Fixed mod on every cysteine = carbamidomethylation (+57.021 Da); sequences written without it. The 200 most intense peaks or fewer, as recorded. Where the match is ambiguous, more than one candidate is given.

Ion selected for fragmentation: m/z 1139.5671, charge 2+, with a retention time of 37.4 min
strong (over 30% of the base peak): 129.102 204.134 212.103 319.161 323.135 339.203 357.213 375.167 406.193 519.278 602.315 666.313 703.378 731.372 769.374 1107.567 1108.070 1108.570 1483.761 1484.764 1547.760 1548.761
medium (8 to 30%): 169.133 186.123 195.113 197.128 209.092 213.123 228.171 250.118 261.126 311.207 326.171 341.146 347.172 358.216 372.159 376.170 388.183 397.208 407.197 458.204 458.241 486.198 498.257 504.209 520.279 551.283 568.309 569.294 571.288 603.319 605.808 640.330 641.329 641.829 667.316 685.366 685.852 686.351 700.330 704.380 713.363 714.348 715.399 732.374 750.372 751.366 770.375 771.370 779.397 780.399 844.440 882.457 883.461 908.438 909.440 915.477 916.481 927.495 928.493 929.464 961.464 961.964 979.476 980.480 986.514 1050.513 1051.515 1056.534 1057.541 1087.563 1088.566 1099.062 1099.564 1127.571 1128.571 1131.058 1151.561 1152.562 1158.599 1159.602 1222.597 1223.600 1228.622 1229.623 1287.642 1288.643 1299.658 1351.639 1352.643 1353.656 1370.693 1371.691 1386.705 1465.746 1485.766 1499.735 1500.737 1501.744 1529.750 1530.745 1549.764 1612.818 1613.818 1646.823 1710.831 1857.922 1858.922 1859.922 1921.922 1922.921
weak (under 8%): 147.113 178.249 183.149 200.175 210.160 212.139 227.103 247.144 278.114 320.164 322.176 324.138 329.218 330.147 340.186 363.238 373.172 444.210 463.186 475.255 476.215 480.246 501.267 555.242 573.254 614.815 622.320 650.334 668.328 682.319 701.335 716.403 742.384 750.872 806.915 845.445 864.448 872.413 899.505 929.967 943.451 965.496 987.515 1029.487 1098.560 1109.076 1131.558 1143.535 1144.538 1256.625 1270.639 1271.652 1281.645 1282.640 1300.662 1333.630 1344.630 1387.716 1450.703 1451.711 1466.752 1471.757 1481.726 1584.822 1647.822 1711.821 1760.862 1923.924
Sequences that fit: {"KVEPNYPVEATAAEIM(ox)LSDGK": "99%"}
Mods: oxidation on M16
Mass error: -0.1 ppm
Cleavages seen: 18 of 20
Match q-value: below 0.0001
Neutral mass: 2277.120 Da
Stretches of unproven order: K1-V2, P4-N5
Assigned peaks: 129.102 -> y1-H2O, 147.113 -> y1, 169.133 -> int(PV-CO), 186.123 -> y2-H2O, 197.128 -> int(PV), 200.175 -> a2, 204.134 -> y2, 209.092 -> int(EP-H2O), 210.160 -> b2-H2O, 212.103 -> int(PN), 227.103 -> int(EP), 228.171 -> b2, 250.118 -> int(NY-CO), 261.126 -> int(IM(ox)), 278.114 -> int(NY), 319.161 -> y3, 320.164 -> y3 M+1, 323.135 -> int(EPN-H2O), 324.138 -> int(EPN-H2O) M+1, 326.171 -> int(VEP), 329.218 -> a3, 339.203 -> b3-H2O, 340.186 -> b3-NH3, 341.146 -> int(EPN), 357.213 -> b3, 358.216 -> b3 M+1, 373.172 -> int(EATA), 375.167 -> int(PNY), 376.170 -> int(PNY) M+1, 388.183 -> y4-H2O, 397.208 -> int(PVEA), 406.193 -> y4, 407.197 -> y4 M+1, 463.186 -> int(M(ox)LSD), 498.257 -> int(PVEAT), 501.267 -> y5-H2O, 504.209 -> int(EPNY), 519.278 -> y5, 520.279 -> y5 M+1, 551.283 -> b5-NH3, 568.309 -> b5, 569.294 -> int(PVEATA), 571.288 -> int(PNYPV), 602.315 -> y6-CH4SO, 603.319 -> y6-CH4SO M+1, 605.808 -> b11-H2O++, 614.815 -> b11++, 641.329 -> b12-H2O++, 641.829 -> b12-H2O++ M+1, 650.334 -> b12++, 666.313 -> y6, 667.316 -> y6 M+1, 685.852 -> b13++, 700.330 -> int(PNYPVE), 701.335 -> int(PNYPVE) M+1, 703.378 -> a6, 704.380 -> a6 M+1, 713.363 -> b6-H2O, 714.348 -> b6-NH3, 715.399 -> y7-CH4SO, 716.403 -> y7-CH4SO M+1, 731.372 -> b6, 732.374 -> b6 M+1, 750.372 -> b14++, 750.872 -> b14++ M+1, 779.397 -> y7, 780.399 -> y7 M+1, 806.915 -> b15++, 844.440 -> y8-CH4SO, 845.445 -> y8-CH4SO M+1, 908.438 -> y8, 909.440 -> y8 M+1, 915.477 -> y9-CH4SO, 916.481 -> y9-CH4SO M+1, 927.495 -> b8, 928.493 -> b8 M+1, 929.464 -> y18-CH4SO++, 929.967 -> y18-CH4SO++ M+1, 961.464 -> y18++, 961.964 -> y18++ M+1, 979.476 -> y9, 980.480 -> y9 M+1, 986.514 -> y10-CH4SO, 987.515 -> y10-CH4SO M+1, 1029.487 -> b19-NH3++, 1050.513 -> y10, 1051.515 -> y10 M+1, 1056.534 -> b9, 1057.541 -> b9 M+1, 1087.563 -> y11-CH4SO, 1088.566 -> y11-CH4SO M+1, 1107.567 -> precursor-CH4SO++, 1108.070 -> precursor-CH4SO++ M+1, 1108.570 -> precursor-CH4SO++ M+2, 1109.076 -> precursor-CH4SO++ M+3, 1127.571 -> b10, 1128.571 -> b10 M+1, 1131.058 -> precursor-NH3++, 1131.558 -> precursor-NH3++ M+1, 1151.561 -> y11, 1152.562 -> y11 M+1, 1158.599 -> y12-CH4SO, 1159.602 -> y12-CH4SO M+1, 1222.597 -> y12, 1223.600 -> y12 M+1, 1228.622 -> b11, 1229.623 -> b11 M+1, 1281.645 -> b12-H2O, 1282.640 -> b12-H2O M+1, 1287.642 -> y13-CH4SO, 1288.643 -> y13-CH4SO M+1, 1299.658 -> b12, 1300.662 -> b12 M+1, 1333.630 -> y13-H2O, 1351.639 -> y13, 1352.643 -> y13 M+1, 1353.656 -> y13 M+2, 1370.693 -> b13, 1371.691 -> b13 M+1, 1386.705 -> y14-CH4SO, 1387.716 -> y14-CH4SO M+1, 1450.703 -> y14, 1451.711 -> y14 M+1, 1481.726 -> b14-H2O, 1483.761 -> y15-CH4SO, 1484.764 -> y15-CH4SO M+1, 1485.766 -> y15-CH4SO M+2, 1499.735 -> b14, 1500.737 -> b14 M+1, 1501.744 -> b14 M+2, 1529.750 -> y15-H2O, 1530.745 -> y15-H2O M+1, 1547.760 -> y15, 1548.761 -> y15 M+1, 1549.764 -> y15 M+2, 1584.822 -> a15, 1612.818 -> b15, 1613.818 -> b15 M+1, 1646.823 -> y16-CH4SO, 1647.822 -> y16-CH4SO M+1, 1710.831 -> y16, 1711.821 -> y16 M+1, 1760.862 -> y17-CH4SO, 1857.922 -> y18-CH4SO, 1858.922 -> y18-CH4SO M+1, 1859.922 -> y18-CH4SO M+2, 1921.922 -> y18, 1922.921 -> y18 M+1, 1923.924 -> y18 M+2

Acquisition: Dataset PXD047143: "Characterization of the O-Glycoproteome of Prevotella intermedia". The specimen is from Prevotella intermedia ATCC 25611 = DSM 20706. Sample conditions: strain: ATCC 25611. Proteolysis: trypsin. The instrument was Orbitrap Fusion Lumos.